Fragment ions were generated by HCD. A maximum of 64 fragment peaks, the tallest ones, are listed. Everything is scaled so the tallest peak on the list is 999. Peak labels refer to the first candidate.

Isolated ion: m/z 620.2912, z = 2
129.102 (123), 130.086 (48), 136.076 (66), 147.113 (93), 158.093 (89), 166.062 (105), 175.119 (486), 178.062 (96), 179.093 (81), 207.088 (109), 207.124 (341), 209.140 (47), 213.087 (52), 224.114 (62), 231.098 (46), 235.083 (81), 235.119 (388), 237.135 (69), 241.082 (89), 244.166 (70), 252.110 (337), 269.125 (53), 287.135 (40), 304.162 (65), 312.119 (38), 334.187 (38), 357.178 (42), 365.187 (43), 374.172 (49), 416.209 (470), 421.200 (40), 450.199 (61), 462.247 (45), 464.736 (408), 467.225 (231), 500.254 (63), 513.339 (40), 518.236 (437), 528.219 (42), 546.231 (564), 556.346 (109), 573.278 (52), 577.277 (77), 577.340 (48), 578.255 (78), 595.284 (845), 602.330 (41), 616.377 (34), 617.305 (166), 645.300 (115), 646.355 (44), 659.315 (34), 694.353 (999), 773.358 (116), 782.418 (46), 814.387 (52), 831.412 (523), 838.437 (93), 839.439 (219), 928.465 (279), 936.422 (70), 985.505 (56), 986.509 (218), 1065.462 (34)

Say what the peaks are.
y1 175.119
y2 304.162
y3 467.225
y4 595.284
y5 694.353
y6 831.412
y6²⁺ 416.209
y7 928.465
y7²⁺ 464.736
y8²⁺ 500.254
b2 241.082
b3 312.119
b5 546.231
b6 645.300
b7 773.358
b8 936.422
b9 1065.462
y1-NH3 158.093
y2-NH3 287.135
y3-NH3 450.199
y4-H2O 577.277
y4-NH3 578.255
y6-NH3 814.387
b5-H2O 528.219
a2 213.087
a5 518.236
a6 617.305
PH-CO internal 207.124
HV-CO internal 209.140
PH internal 235.119
HV internal 237.135
PHV internal 334.187
PHVQ internal 462.247
Imm-Y 136.076

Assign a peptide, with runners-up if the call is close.
(-17.03)-QEAPHVQYER
Estimated confidence: 0.99

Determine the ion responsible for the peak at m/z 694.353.
m/z 694.353: y5, the last 5 residues (VQYER), charge 1+.

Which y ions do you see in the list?
y1, y2, y3, y4, y5, y6, y7 and y8.